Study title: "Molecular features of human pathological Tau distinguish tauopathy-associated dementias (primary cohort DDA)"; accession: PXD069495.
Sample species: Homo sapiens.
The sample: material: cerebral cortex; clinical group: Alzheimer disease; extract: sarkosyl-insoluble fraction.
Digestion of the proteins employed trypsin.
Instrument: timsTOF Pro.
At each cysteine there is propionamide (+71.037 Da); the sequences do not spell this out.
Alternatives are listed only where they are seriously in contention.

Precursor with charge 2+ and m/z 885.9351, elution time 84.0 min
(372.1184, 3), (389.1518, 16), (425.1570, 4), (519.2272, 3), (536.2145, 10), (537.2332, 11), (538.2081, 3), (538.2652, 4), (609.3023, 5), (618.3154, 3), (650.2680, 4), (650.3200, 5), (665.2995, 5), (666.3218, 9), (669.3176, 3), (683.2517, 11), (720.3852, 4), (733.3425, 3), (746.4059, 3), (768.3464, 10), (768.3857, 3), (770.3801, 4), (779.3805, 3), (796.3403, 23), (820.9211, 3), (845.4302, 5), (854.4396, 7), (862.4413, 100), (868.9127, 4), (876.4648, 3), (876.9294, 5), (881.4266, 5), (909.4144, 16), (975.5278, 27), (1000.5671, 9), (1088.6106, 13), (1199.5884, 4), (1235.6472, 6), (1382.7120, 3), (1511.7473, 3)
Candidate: MQEFM(ox)ILPVGAESFR
Estimated confidence: firm, 99%
Modifications: oxidation on M5; Formula: C79H123N19O23S2; Error: +4.3 ppm; Backbone bonds with an ion: 9 of 14; Protein's organism: Homo sapiens; Observed mass: 1769.856 Da; Specificity: one end was not made by the enzyme; Residues whose order the peaks leave open: M1-Q2, P8-V9, E12-R15
Fragment ions:
538.2652  y4
609.3023  y5
666.3218  y6
862.4413  y8
975.5278  y9
1088.6106  y10
1235.6472  y11
618.3154  y11++
1382.7120  y12
1511.7473  y13
389.1518  b3
536.2145  b4
683.2517  b5
796.3403  b6
909.4144  b7
845.4302  y8-NH3
372.1184  b3-NH3
768.3464  a6
881.4266  a7
876.9294  precursor-H2O++